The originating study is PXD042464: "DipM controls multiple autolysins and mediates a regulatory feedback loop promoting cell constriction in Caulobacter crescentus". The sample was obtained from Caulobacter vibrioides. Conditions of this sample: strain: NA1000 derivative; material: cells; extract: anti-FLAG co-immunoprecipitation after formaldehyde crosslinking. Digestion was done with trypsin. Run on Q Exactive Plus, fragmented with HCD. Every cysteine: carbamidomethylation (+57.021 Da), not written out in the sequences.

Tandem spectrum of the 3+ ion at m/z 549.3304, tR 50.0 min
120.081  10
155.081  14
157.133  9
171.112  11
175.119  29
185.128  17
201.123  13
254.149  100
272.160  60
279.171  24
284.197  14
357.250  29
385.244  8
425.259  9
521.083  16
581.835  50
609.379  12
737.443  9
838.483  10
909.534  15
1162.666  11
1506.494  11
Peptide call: LGLVTPGVATQLALHR, probability 99%
Modifications: none | Explained intensity: 69% | Cleavages seen: 9 of 15 | Protein: ABC transporter permease (CCNA_01588, A0A0H3C9T8) | Organism: Caulobacter vibrioides | Residues the ladder does not order: L1-G2, V4-T5, P6-V8, L12-A13, L14-H15
Interpreted peaks:
254.15,int PGV
272.16,int VAT
581.84,y11++
175.12,y1
909.53,b10
284.20,b3
609.38,y5
171.11,b2
1162.67,y11
838.48,y7
737.44,b8
425.26,y3